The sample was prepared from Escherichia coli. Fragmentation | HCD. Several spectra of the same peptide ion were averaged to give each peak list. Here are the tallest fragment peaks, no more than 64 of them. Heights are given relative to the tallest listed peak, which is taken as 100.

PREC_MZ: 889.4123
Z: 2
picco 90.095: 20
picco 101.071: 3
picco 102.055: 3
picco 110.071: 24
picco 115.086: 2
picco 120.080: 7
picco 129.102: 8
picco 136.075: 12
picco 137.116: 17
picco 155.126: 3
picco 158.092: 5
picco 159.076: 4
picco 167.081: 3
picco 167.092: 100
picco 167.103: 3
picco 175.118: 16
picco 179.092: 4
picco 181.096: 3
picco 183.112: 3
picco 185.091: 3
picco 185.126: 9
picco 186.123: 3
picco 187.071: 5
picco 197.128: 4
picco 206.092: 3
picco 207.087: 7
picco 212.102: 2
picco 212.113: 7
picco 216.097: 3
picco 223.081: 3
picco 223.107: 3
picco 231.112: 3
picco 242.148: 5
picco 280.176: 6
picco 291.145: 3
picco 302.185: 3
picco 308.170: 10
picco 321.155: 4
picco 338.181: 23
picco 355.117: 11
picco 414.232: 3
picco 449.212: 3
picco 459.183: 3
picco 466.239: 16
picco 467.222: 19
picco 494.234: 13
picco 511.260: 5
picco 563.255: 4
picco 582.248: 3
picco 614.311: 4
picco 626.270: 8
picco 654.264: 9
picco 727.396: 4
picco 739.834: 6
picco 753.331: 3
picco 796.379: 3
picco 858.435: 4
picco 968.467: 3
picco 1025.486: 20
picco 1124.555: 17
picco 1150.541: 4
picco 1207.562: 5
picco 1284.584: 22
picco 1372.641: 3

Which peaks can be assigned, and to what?
y1 +R 175.118
y2 +Y 338.181
y3 +E 467.222
y4 +D 582.248
y6 +TL 796.379
y8 +AT 968.467
y9 +G 1025.486
y10 +V 1124.555
y11 +C(cam) 1284.584
y12²⁺ +H(cam) 739.834
b2 +GE 187.071
b4 +LH(cam) 494.234
b5 +C(cam) 654.264
b6 +V 753.331
y1-NH3 158.092
y2-NH3 321.155
y3-H2O 449.212
a2 159.076
a4 466.239
a5 626.270
immonium E 102.055
immonium H 110.071
immonium Y 136.075

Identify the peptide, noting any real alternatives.
GELH(cam)C(cam)VGATTLDEYR
Assignment confidence: 99%

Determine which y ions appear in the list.
y1, y2, y3, y4, y6, y8, y9, y10, y11 and y12.